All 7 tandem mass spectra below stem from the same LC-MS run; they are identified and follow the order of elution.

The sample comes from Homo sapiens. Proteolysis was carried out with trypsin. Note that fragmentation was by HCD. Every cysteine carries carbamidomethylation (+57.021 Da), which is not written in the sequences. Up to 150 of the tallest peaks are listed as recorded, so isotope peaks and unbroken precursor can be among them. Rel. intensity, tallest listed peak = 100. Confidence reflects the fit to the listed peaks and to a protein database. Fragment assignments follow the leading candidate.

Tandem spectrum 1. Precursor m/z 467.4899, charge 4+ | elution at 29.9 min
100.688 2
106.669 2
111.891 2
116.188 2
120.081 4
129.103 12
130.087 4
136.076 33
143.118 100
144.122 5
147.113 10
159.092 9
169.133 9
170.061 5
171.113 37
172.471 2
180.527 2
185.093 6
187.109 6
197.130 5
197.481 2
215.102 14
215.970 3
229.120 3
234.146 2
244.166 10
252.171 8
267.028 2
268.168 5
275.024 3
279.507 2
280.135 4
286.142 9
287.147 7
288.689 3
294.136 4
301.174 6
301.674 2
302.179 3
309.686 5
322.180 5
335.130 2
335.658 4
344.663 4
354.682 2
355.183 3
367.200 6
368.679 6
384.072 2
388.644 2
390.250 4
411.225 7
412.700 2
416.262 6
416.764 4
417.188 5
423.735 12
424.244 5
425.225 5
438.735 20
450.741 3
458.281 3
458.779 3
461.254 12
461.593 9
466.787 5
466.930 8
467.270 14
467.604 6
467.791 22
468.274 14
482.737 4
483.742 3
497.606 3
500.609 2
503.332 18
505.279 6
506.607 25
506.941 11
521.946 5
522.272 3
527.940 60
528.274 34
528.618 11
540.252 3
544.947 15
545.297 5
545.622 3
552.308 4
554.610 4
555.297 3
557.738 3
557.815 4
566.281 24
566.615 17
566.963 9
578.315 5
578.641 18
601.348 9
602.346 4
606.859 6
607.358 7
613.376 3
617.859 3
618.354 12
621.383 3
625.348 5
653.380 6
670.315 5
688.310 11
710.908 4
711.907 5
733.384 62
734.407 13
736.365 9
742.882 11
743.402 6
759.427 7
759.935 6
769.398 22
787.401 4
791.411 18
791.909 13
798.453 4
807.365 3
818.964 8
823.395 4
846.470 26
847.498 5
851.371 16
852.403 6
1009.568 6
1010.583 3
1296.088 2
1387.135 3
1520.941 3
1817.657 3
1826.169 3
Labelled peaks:
y1 147.113
y2 234.146
y3 390.250
y4 503.332
y4²⁺ 252.171
y5 618.354
y5²⁺ 309.686
y6 733.384
y6²⁺ 367.200
y7 846.470
y7²⁺ 423.735
y8²⁺ 505.279
y12²⁺ 742.882
y13²⁺ 791.411
y13³⁺ 527.940
y14³⁺ 566.281
b2 171.113
b3 286.142
y1-H2O 129.103
y1-NH3 130.087
y5-NH3²⁺ 301.174
b15-NH3²⁺ 852.403
a2 143.118
internal VD-CO 187.109
internal VD 215.102
internal LD 229.120
Y immonium 136.076
a2 isotope 144.122
y5-NH3²⁺ isotope 301.674
y13³⁺ isotope 528.274
y14³⁺ isotope 566.615
y13²⁺ isotope 791.909
Potential peptides:
1) AVDPM[Oxidation]RATYLDDLRSK | 0.99

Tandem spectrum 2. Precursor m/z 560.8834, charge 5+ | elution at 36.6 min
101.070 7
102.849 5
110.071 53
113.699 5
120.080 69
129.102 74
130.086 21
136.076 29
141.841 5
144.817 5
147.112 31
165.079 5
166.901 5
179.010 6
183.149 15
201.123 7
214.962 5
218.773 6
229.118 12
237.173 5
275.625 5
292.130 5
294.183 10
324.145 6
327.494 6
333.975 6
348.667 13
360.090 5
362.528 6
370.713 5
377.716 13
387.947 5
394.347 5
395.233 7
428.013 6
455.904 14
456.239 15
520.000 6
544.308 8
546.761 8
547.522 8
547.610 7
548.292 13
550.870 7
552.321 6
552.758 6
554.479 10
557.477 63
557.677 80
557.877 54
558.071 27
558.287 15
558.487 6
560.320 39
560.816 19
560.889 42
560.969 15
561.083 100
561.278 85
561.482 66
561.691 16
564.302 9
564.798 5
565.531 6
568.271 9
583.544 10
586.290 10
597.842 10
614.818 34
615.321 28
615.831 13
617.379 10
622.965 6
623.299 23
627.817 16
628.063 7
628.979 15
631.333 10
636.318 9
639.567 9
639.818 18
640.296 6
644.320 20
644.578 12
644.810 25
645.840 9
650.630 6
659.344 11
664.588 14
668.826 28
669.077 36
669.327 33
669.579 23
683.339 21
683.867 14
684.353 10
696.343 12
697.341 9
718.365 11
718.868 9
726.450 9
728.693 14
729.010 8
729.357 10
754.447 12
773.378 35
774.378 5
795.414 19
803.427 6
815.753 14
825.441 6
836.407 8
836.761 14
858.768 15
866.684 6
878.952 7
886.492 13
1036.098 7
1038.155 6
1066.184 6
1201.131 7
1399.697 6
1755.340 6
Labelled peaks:
y1 147.112
y2 294.183
y3 395.233
y9²⁺ 564.302
y10²⁺ 614.818
y11²⁺ 683.339
y11³⁺ 455.904
y14³⁺ 547.610
y18³⁺ 728.693
b6²⁺ 377.716
b11²⁺ 644.810
b12²⁺ 718.365
b21³⁺ 836.407
y1-H2O 129.102
y1-NH3 130.086
b11-NH3²⁺ 636.318
precursor-NH3⁵⁺ 557.477
Q immonium 101.070
H immonium 110.071
F immonium 120.080
Y immonium 136.076
y11³⁺ isotope 456.239
precursor-NH3⁵⁺ isotope 557.677
precursor-NH3⁵⁺ 2nd isotope 557.877
y9²⁺ isotope 564.798
y10²⁺ isotope 615.321
b12²⁺ isotope 718.868
Potential peptides:
1) KVELFHYQDGAFHTEYNRAVTFK | 0.90

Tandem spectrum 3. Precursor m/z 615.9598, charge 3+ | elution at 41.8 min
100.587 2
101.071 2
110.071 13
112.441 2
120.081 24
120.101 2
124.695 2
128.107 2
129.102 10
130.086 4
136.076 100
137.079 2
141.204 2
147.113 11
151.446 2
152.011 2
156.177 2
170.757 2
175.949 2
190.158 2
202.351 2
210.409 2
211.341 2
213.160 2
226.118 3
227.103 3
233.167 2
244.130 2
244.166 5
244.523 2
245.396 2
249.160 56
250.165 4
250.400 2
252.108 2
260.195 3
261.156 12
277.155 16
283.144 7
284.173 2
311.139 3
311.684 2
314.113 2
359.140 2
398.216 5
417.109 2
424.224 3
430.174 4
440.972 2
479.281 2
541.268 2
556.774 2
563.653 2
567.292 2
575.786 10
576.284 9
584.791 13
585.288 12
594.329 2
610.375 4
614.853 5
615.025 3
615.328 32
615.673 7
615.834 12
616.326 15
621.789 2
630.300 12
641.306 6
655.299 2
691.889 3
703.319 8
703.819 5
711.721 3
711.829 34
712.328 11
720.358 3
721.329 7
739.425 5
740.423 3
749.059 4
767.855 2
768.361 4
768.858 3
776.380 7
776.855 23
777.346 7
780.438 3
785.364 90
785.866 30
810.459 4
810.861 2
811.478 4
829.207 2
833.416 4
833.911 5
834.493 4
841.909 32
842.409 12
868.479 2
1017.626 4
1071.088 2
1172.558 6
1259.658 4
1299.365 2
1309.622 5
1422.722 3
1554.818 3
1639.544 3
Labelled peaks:
y1 147.113
y2 261.156
y3 398.216
y5 641.306
y9²⁺ 630.300
y10²⁺ 711.829
y11²⁺ 785.364
y12²⁺ 841.909
b2 277.155
b3 424.224
y1-H2O 129.102
y1-NH3 130.086
y2-NH3 244.130
y9-NH3²⁺ 621.789
y10-NH3²⁺ 703.319
y11-NH3²⁺ 776.855
a2 249.160
internal NH 252.108
internal FY-CO 283.144
internal FY 311.139
internal WEN 430.174
H immonium 110.071
F immonium 120.081
Y immonium 136.076
Y immonium isotope 137.079
a2 isotope 250.165
y10-NH3²⁺ isotope 703.819
y10²⁺ isotope 712.328
y11²⁺ isotope 785.866
y12²⁺ isotope 842.409
Potential peptides:
1) YLFYFERWENHNK | 0.99

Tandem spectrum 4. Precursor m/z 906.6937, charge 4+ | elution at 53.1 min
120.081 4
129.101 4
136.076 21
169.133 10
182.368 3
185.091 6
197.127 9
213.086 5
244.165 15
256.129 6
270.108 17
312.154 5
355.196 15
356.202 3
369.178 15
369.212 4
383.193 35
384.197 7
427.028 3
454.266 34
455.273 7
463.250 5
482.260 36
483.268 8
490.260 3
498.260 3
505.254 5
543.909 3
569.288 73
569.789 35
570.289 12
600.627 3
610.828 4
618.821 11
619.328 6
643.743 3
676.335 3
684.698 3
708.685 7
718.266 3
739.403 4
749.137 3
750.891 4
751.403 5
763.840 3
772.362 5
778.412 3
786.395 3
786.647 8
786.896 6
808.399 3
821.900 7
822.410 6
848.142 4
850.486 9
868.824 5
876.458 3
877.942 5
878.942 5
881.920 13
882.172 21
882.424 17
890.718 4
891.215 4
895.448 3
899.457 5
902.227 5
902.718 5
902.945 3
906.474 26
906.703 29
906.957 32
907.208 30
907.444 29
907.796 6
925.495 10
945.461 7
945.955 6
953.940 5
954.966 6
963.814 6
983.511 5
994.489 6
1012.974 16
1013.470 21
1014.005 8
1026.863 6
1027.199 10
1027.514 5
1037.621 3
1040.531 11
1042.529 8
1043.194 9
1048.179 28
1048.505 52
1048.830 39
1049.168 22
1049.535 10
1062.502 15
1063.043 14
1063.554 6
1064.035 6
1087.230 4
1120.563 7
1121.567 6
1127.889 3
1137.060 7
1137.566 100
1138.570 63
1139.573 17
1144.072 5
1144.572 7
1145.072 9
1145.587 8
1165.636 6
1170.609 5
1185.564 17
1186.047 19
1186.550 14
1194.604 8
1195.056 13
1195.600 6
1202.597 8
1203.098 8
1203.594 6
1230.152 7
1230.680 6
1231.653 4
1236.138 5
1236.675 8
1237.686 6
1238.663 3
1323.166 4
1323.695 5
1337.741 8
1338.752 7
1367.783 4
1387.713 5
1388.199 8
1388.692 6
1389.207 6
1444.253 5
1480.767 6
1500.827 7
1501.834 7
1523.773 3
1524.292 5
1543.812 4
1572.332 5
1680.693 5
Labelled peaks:
y2 244.165
y8 925.495
y8²⁺ 463.250
y9 1040.531
y10 1137.566
y10²⁺ 569.288
y11²⁺ 618.821
y13²⁺ 750.891
y22³⁺ 882.424
y27³⁺ 1048.179
y31⁴⁺ 881.920
b2 197.127
b3 312.154
b4 369.178
b5 482.260
b18²⁺ 1012.974
b19²⁺ 1062.502
y1-H2O 129.101
y4-NH3 355.196
y10-NH3 1120.563
b21-H2O²⁺ 1185.564
b21-NH3²⁺ 1186.047
a2 169.133
a5 454.266
internal PS 185.091
internal PD 213.086
internal PSA 256.129
internal PDG 270.108
internal LPSA 369.212
internal PDGL 383.193
F immonium 120.081
Y immonium 136.076
y4-NH3 isotope 356.202
internal PDGL isotope 384.197
a5 isotope 455.273
b5 isotope 483.268
y10²⁺ isotope 569.789
y10²⁺ 2nd isotope 570.289
y11²⁺ isotope 619.328
y31⁴⁺ isotope 882.172
b18²⁺ isotope 1013.470
y27³⁺ isotope 1048.505
y27³⁺ 2nd isotope 1048.830
y27³⁺ 3rd isotope 1049.168
y10-NH3 isotope 1121.567
y10 isotope 1138.570
y10 2nd isotope 1139.573
b21-NH3²⁺ isotope 1186.550
Potential peptides:
1) VPDGLPSALEQLYM[Oxidation]EHNNVYTVPDSYFRGAPK | 0.90

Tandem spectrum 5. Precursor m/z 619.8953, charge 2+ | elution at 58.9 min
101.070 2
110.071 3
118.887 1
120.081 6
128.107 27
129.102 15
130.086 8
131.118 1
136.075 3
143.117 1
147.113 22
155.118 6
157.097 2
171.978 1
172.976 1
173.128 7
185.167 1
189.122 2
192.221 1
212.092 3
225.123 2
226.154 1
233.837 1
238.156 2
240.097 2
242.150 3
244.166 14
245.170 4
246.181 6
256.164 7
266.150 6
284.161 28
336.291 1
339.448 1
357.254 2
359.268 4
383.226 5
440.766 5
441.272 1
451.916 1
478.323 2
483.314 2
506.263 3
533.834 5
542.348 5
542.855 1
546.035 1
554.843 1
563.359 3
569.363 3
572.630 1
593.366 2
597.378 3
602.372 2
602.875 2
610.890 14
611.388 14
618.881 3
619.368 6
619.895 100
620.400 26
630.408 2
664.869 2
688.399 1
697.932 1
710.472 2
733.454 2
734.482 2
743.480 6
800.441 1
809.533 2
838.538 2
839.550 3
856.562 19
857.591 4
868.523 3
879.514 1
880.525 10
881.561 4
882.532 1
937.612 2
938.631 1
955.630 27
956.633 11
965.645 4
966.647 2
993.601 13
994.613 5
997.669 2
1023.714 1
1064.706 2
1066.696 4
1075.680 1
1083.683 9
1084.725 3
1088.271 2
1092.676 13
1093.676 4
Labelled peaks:
y1 147.113
y2 246.181
y3 359.268
y6 743.480
y7 856.562
y8 955.630
y8²⁺ 478.323
y9 1083.683
y9²⁺ 542.348
b2 284.161
b3 383.226
b7 880.525
b7²⁺ 440.766
b8 993.601
b9 1092.676
y1-H2O 129.102
y1-NH3 130.086
y8-H2O 937.612
y9-NH3²⁺ 533.834
b2-H2O 266.150
a1 128.107
a2 256.164
precursor-H2O²⁺ 610.890
precursor²⁺ 619.895
Q immonium 101.070
y9²⁺ isotope 542.855
precursor-H2O²⁺ isotope 611.388
precursor²⁺ isotope 620.400
y8 isotope 956.633
b9 isotope 1093.676
Potential peptides:
1) [Acetyl]-LQVLLRDIVK | 0.99

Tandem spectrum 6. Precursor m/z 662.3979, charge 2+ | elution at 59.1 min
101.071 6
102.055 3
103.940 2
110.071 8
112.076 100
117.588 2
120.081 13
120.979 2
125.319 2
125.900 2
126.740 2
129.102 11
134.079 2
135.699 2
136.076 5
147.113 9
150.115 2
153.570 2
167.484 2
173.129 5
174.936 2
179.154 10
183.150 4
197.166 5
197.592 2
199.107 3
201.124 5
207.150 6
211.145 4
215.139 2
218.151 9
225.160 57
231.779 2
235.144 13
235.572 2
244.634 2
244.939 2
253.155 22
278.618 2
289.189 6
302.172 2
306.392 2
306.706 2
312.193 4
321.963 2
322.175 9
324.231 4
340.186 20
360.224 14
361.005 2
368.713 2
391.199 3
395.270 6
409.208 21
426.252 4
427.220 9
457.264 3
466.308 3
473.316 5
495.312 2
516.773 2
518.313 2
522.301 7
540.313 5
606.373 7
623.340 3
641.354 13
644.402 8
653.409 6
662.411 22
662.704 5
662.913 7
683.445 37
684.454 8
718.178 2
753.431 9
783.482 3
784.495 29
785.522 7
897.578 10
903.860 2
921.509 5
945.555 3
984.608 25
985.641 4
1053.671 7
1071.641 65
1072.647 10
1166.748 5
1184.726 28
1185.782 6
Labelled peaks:
y1 147.113
y2 218.151
y3 289.189
y4 360.224
y7 683.445
y8 784.495
y9 897.578
y10 984.608
y11 1071.641
y12 1184.726
b2 253.155
b3 340.186
b4 427.220
b6 641.354
y1-H2O 129.102
y2-NH3 201.124
b2-H2O 235.144
b3-H2O 322.175
b4-H2O 409.208
b6-H2O 623.340
a1 112.076
a2 225.160
a3 312.193
internal PL-CO 183.150
internal TP 199.107
internal PL 211.145
internal LT 215.139
internal SLT 302.172
internal PLI 324.231
y7 isotope 684.454
y11 isotope 1072.647
Potential peptides:
1) [Acetyl]-PLSSLTPLIAAAK | 0.99

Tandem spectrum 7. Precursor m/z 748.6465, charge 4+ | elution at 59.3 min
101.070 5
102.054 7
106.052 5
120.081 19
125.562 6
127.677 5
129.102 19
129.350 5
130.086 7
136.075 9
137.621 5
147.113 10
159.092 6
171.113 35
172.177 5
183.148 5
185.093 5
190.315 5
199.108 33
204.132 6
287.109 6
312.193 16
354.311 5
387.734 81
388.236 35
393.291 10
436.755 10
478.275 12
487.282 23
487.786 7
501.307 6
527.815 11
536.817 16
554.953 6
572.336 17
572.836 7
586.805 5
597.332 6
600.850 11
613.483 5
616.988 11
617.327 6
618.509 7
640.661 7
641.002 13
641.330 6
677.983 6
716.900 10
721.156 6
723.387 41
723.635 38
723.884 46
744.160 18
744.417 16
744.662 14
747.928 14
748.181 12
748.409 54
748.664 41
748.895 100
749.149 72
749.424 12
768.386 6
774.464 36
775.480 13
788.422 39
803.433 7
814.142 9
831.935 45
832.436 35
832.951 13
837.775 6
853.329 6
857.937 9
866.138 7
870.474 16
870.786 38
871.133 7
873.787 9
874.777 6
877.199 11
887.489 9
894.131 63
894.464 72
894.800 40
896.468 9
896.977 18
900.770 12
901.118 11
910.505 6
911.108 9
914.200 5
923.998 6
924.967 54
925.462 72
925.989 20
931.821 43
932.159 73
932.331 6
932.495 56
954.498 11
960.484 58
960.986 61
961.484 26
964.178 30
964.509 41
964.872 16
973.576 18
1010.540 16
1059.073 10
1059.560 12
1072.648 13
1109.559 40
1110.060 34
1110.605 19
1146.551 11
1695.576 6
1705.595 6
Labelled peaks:
y1 147.113
y7 774.464
y7²⁺ 387.734
y15²⁺ 788.422
y16²⁺ 831.935
y16³⁺ 554.953
y17²⁺ 896.468
y18²⁺ 924.967
y18³⁺ 616.988
y19²⁺ 960.484
y19³⁺ 640.661
y26³⁺ 894.131
y27³⁺ 931.821
y28³⁺ 964.178
y28⁴⁺ 723.387
b2 199.108
b3 312.193
b8²⁺ 436.755
b9²⁺ 487.282
b10²⁺ 536.817
b11²⁺ 572.336
b12²⁺ 600.850
b22²⁺ 1109.559
y1-H2O 129.102
y1-NH3 130.086
b9-H2O²⁺ 478.275
b10-H2O²⁺ 527.815
a2 171.113
precursor-H2O⁴⁺ 744.160
E immonium 102.054
F immonium 120.081
y7²⁺ isotope 388.236
b9²⁺ isotope 487.786
b11²⁺ isotope 572.836
y18³⁺ isotope 617.327
y28⁴⁺ isotope 723.635
y28⁴⁺ 2nd isotope 723.884
precursor-H2O⁴⁺ isotope 744.417
precursor-H2O⁴⁺ 2nd isotope 744.662
y16²⁺ isotope 832.436
y26³⁺ isotope 894.464
y26³⁺ 2nd isotope 894.800
y17²⁺ isotope 896.977
y18²⁺ isotope 925.462
y27³⁺ isotope 932.159
y27³⁺ 2nd isotope 932.495
y19²⁺ isotope 960.986
y19²⁺ 2nd isotope 961.484
y28³⁺ isotope 964.509
b22²⁺ isotope 1110.060
Potential peptides:
1) TPIAVRFSTVAGESGSADTVRDPRGFAVK | 0.90